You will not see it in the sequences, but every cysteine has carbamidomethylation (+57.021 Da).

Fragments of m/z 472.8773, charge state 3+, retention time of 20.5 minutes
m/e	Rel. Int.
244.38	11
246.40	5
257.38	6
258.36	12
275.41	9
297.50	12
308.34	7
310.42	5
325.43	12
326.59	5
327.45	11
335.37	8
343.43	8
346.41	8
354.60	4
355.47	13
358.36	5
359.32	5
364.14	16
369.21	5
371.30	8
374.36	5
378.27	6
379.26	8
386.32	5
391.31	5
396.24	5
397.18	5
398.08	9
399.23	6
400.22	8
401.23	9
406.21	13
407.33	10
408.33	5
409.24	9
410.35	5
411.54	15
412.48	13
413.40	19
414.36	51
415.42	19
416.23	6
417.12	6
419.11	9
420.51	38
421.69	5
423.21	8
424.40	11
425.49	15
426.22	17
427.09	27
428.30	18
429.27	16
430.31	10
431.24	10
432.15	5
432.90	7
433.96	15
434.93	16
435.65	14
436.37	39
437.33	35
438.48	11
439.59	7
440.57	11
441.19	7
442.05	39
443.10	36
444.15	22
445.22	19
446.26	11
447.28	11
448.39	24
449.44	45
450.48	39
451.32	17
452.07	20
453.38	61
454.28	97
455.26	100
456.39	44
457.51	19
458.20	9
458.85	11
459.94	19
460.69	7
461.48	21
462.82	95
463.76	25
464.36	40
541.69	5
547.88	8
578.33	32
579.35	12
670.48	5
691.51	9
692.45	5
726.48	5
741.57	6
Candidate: KGHCQDINECR
Posterior probability: 0.75
Measured neutral mass: 1415.610 Da
Interpreted peaks: 464.36 is y3 | 420.51 is b7(2+) | 578.33 is y4 | 579.35 is y4+i | 691.51 is y5 | 547.88 is y8(2+) | 726.48 is b6 | 692.45 is y5+i

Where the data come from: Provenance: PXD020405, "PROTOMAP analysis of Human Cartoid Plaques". Species of origin: Homo sapiens. The study compares the proteome of ruptured (ulcerated) regions of human carotid atherosclerotic plaques with stable plaque tissue from the same specimens, using the PROTOMAP approach. Sample details: material: carotid atherosclerotic plaque tissue; clinical group: carotid atherosclerosis; method: SDS-PAGE in-gel tryptic digest, label-free LC-MS/MS; fraction: gel band 2. Cleaved with trypsin. The experiment used CID for fragmentation. Fragment m/z values are accurate only to about 0.5.